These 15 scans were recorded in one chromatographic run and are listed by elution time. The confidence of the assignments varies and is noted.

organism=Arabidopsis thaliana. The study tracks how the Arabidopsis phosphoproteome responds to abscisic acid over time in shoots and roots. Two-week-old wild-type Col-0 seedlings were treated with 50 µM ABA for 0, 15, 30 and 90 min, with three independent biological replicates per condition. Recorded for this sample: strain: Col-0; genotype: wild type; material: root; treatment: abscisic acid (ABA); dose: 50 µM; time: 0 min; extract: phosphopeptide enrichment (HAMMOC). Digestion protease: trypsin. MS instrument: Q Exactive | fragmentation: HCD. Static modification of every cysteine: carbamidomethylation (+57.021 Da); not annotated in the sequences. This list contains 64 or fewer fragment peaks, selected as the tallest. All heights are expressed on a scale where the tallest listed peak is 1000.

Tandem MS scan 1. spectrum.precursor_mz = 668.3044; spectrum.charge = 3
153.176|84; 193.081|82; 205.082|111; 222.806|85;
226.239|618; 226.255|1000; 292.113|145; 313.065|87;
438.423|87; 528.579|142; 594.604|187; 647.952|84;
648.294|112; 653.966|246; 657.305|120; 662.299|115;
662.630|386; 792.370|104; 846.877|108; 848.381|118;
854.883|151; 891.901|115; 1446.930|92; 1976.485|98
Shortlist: unidentified

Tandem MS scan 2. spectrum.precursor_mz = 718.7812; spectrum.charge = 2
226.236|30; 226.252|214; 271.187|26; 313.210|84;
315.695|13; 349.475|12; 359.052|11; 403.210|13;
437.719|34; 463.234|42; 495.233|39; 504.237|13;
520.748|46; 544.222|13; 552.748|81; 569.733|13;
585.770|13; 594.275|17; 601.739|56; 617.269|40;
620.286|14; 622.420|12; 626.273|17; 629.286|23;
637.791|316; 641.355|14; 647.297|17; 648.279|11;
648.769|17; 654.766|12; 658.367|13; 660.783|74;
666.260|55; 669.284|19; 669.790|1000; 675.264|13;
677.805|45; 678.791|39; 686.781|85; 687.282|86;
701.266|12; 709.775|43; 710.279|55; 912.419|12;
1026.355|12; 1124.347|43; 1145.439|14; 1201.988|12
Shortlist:
1) RRPTFM(+15.99)S(+79.97)DDES (very likely)
Share of listed intensity explained: 61%
Fragment annotation:
b2	313.210
b6++	403.210
b7-H3PO4++	437.719
b8-H3PO4++	495.233
b8++	544.222
b9-H3PO4++	552.748
b9++	601.739
b10-H3PO4++	617.269
b5-NH3	641.355
b5	658.367
b10++	666.260
prec-H3PO4++	669.790
prec-CH4SO++	686.781
prec-CH4SO++ isotope	687.282
prec-H2O++	709.775
prec-H2O++ isotope	710.279
y9-H3PO4	1026.355
y9	1124.347

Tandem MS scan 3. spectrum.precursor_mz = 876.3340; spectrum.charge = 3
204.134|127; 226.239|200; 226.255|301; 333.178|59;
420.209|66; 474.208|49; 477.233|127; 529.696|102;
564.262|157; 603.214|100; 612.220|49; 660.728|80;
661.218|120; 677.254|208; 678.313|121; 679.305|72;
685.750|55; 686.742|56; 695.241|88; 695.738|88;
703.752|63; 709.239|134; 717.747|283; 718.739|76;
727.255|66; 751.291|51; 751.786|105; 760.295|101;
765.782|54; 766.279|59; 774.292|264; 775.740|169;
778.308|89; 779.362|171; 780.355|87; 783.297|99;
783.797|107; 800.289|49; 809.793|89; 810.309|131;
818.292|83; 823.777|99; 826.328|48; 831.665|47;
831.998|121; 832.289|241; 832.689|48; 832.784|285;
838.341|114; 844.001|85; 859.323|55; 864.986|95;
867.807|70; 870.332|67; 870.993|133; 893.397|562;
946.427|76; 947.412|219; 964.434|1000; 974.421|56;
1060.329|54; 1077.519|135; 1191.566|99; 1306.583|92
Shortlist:
1) M(+15.99)DREETS(+79.97)DNM(+15.99)DNIANTNSGSEGK (very likely)
2) M(+15.99)DREET(+79.97)SDNM(+15.99)DNIANTNSGSEGK (long shot)
Share of listed intensity explained: 58%
Fragment annotation, taking the likeliest candidate:
y2	204.134
y3	333.178
y4	420.209
y10-NH3++	474.208
y5	477.233
y6	564.262
b10-H3PO4++	612.220
b10++	661.218
b5	677.254
y7	678.313
b6-H2O	760.295
b12++	775.740
b6	778.308
y8	779.362
b13-H3PO4++	783.297
b13-H3PO4++ isotope	783.797
b13-NH3++	823.777
b13++	832.289
b13++ isotope	832.784
b14++	867.807
prec-H2O+++	870.332
y9	893.397
y10-H2O	946.427
y10-NH3	947.412
y10	964.434
b8	1060.329
y11	1077.519
y12	1191.566
y13	1306.583

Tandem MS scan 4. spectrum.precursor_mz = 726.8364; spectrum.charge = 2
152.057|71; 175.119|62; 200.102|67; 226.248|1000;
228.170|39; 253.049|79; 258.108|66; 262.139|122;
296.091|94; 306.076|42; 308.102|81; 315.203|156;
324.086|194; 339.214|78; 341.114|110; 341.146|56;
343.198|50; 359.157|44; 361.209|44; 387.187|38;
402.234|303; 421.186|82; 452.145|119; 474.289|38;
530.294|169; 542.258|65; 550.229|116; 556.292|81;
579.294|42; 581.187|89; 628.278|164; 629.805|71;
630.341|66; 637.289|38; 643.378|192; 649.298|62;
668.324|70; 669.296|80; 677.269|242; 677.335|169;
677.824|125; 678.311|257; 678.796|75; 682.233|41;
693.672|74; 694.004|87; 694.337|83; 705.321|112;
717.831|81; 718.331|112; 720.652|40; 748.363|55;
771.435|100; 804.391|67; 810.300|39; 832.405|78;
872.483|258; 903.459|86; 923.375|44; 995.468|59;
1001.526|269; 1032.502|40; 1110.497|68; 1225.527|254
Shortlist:
1) CFPFAY(+79.97)ILVDK (toss-up)
2) M(+15.99)CLEVVYHEEK (long shot)
Fragment annotation, taking the likeliest candidate:
y2	262.139
b2	308.102
y3-H2O	343.198
y3	361.209
y4	474.289
prec-H2O++	717.831
prec-NH3++	718.331

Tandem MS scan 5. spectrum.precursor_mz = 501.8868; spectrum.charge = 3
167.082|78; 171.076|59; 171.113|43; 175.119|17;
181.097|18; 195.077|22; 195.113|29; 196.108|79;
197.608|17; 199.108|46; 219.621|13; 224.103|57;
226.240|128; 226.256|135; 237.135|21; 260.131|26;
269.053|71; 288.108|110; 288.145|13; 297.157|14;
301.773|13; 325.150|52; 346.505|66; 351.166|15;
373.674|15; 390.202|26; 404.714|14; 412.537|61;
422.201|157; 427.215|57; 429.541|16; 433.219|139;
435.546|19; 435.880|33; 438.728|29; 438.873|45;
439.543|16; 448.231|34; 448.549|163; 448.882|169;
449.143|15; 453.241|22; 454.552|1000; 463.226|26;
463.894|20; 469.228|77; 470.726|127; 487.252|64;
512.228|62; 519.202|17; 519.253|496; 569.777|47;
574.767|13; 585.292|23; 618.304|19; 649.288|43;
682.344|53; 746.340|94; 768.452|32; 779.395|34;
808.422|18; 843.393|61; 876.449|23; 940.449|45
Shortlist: none found

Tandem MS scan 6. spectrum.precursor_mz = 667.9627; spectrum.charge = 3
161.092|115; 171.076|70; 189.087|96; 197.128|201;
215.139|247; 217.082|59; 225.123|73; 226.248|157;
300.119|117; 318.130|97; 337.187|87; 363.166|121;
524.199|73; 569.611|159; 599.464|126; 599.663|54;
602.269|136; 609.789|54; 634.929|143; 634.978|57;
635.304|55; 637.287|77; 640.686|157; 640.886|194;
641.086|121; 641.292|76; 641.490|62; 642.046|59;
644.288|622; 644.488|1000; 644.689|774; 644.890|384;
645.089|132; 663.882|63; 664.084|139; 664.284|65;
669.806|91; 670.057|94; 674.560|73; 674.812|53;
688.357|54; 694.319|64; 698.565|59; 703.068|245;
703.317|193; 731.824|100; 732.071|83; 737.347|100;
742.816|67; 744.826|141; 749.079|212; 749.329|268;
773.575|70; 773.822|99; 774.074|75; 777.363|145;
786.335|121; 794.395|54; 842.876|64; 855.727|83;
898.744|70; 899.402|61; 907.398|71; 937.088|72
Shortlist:
1) TSELSSGSS(+79.97)FRNS(+79.97)NLKK (long shot)
2) TSELSS(+79.97)GSSFRNS(+79.97)NLKK (long shot)
3) TSELSSGS(+79.97)SFRNS(+79.97)NLKK (long shot)
4) TSELSS(+79.97)GSS(+79.97)FRNSNLKK (long shot)
Fragment annotation, taking the likeliest candidate:
a2	161.092
b2-H2O	171.076
b2	189.087
b3-H2O	300.119
b3	318.130
prec-H3PO4+++	635.304
b7-H2O	644.288
y13-H3PO4++	737.347
y12++	742.816
b8	749.329
y13++	786.335
y14++	842.876
y15++	907.398

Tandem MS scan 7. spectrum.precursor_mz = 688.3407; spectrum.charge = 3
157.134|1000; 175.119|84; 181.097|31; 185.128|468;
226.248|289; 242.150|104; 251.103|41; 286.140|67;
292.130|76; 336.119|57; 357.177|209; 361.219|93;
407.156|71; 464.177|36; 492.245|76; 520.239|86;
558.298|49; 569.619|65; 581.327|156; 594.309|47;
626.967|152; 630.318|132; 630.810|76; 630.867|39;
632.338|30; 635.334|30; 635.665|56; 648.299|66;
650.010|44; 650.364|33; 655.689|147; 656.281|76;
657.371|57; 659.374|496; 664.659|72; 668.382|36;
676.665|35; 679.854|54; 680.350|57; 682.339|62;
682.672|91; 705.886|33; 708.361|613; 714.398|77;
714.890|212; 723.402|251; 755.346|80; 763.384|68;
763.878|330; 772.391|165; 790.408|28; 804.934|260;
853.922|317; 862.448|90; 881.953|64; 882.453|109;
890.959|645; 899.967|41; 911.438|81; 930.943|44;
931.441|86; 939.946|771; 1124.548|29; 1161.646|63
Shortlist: no reliable match

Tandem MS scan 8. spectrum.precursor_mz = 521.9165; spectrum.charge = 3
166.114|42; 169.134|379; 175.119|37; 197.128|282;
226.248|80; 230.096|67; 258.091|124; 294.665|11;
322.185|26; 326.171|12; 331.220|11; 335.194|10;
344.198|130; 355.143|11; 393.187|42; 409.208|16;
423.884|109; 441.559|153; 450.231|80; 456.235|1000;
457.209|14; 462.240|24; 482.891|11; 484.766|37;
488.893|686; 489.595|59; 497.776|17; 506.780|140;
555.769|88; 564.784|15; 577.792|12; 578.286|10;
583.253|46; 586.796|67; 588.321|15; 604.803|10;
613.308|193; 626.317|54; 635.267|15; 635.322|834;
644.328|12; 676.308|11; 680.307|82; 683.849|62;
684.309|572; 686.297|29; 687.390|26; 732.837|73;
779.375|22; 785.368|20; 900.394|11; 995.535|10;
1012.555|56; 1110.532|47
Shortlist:
1) VPPCPLDVS(+79.97)TSRR (toss-up)
2) VPPCPLDVSTS(+79.97)RR (long shot)
3) VPPCPLDVST(+79.97)SRR (long shot)
Fragment annotation, taking the likeliest candidate:
y2++	166.114
a2	169.134
y1	175.119
b2	197.128
internal-PC-CO	230.096
internal-PC	258.091
y5-H3PO4++	294.665
internal-PLD	326.171
y2	331.220
y6-H3PO4++	344.198
internal-PPC	355.143
y6++	393.187
y12+++	488.893
y9-H3PO4++	506.780
y9++	555.769
internal-PCPLD	583.253
y10-H3PO4++	586.796
y5-H3PO4	588.321
y11-H3PO4++	635.322
internal-PPCPLD	680.307
y12-H3PO4++	683.849
y11++	684.309
y5	686.297
y6-H3PO4	687.390
y12++	732.837
b7	779.375
y6	785.368
y7	900.394
y9-H3PO4	1012.555
y9	1110.532

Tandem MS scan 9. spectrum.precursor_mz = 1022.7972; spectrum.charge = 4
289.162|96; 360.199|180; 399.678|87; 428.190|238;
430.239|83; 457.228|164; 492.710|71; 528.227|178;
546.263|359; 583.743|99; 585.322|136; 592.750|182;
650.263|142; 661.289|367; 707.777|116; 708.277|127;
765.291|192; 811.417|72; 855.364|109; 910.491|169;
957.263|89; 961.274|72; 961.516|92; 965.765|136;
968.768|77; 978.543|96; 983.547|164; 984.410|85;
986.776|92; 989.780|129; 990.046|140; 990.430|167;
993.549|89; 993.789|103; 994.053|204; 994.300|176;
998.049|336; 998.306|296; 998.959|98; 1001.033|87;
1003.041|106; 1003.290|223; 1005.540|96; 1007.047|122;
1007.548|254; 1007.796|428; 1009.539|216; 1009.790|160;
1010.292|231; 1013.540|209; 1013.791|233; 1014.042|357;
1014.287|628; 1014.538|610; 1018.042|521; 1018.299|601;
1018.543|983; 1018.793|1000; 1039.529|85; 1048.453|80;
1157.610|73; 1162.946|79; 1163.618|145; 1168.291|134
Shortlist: unknown

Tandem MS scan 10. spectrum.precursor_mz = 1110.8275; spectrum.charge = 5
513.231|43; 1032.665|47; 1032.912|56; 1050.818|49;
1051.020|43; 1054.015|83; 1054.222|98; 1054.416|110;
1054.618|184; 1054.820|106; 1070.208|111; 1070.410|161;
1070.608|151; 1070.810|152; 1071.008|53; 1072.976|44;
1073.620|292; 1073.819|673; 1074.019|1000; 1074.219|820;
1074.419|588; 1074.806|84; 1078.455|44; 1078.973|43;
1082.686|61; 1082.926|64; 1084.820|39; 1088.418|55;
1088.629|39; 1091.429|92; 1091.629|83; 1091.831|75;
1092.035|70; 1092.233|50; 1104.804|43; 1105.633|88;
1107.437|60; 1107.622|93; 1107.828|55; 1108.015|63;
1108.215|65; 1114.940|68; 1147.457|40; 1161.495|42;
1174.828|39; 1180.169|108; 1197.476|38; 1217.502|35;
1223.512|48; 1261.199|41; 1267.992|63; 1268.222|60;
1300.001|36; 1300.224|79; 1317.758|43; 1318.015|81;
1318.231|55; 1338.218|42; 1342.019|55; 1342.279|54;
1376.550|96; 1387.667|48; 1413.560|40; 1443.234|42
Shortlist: no peptide assigned

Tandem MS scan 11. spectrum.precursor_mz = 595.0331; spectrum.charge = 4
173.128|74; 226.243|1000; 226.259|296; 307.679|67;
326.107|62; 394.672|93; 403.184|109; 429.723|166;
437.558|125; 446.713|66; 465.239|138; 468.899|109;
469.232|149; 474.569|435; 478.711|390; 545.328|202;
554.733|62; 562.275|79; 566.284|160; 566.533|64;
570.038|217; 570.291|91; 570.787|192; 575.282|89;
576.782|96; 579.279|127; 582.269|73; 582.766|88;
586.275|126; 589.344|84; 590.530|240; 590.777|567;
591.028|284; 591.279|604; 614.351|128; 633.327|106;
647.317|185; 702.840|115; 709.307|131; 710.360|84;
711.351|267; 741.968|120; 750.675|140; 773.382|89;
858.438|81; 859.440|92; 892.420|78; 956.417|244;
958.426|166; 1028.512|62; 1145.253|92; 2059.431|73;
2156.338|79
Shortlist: no confident match

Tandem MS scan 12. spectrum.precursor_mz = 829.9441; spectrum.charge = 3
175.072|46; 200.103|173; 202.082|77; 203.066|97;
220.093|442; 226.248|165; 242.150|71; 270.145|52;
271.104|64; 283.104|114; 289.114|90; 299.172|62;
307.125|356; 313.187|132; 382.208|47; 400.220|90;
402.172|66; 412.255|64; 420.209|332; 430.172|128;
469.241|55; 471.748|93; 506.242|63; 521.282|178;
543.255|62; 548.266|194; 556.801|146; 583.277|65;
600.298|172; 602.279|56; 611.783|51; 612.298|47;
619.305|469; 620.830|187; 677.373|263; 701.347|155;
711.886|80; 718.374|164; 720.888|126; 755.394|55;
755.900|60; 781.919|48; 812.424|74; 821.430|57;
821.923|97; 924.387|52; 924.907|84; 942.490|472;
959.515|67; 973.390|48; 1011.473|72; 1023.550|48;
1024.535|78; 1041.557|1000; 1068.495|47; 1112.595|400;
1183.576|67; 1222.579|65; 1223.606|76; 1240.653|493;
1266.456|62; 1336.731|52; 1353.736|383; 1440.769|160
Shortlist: no peptide assigned
Seems to contain ions of: KEDNLTQLVAQLSSN [z=2] - y2 220.093, y3 307.125, y4 420.209, y5 548.266, b5 600.298, y6 619.305, b6 701.347, y7 718.374, b8 942.490, y9 959.515, b9 1041.557, b10 1112.595, b11 1240.653, b12 1353.736, b13 1440.769

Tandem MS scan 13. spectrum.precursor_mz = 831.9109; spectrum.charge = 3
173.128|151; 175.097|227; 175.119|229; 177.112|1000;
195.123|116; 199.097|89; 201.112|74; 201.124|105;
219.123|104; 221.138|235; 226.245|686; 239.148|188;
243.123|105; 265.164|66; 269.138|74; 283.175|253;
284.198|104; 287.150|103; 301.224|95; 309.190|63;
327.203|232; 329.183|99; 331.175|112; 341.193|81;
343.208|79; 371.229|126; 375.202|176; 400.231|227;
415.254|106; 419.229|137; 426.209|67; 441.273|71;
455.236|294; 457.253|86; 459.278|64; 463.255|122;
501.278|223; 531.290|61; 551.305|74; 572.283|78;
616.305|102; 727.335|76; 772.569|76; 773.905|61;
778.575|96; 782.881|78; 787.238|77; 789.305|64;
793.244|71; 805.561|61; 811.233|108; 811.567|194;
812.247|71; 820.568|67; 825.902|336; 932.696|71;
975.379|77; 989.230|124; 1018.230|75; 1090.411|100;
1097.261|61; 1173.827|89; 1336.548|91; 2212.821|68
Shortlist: unassigned

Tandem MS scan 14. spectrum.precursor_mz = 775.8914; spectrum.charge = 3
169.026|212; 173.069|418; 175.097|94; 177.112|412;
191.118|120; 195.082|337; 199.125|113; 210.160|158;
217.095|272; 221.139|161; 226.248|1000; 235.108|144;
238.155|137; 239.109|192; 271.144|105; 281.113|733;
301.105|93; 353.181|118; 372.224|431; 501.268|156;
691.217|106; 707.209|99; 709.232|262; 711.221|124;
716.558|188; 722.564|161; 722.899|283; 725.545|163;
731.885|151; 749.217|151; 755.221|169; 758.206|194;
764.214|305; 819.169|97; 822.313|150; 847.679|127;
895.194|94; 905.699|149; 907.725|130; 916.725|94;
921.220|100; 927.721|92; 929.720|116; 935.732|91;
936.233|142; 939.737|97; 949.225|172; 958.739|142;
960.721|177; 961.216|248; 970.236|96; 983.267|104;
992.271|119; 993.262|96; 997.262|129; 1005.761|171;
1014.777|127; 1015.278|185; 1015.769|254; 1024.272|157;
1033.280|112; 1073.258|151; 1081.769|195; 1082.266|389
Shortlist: unassigned

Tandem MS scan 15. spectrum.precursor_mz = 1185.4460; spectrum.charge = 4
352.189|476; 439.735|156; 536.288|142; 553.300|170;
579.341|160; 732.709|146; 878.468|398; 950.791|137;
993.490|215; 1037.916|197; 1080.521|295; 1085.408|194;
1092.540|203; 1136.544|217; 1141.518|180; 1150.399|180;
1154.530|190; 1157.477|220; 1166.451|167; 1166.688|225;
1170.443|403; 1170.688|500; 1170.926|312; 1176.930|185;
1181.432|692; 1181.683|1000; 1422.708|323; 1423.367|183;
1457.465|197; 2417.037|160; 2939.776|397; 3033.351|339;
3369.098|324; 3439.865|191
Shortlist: unidentified